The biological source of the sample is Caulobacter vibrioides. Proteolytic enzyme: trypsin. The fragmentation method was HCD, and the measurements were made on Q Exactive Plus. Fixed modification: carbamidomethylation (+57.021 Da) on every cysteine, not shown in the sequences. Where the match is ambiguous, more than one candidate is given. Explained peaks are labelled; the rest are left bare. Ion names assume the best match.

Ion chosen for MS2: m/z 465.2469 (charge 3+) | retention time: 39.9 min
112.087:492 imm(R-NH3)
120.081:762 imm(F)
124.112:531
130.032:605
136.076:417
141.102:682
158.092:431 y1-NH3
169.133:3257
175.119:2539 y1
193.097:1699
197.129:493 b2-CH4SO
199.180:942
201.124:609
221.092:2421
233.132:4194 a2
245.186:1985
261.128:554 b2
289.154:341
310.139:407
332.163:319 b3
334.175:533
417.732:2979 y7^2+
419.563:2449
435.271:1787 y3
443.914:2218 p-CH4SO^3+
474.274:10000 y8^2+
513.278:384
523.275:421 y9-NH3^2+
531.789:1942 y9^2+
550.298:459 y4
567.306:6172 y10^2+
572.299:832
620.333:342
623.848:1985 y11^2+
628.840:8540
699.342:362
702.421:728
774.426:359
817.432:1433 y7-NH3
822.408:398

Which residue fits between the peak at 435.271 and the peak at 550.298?
Gap 115.027: aspartate (D), residue mass 115.027.

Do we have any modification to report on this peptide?
Yes. Modification entry: oxidation on M1.

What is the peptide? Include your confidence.
M[Oxidation]LADIGARDLFR [0.99]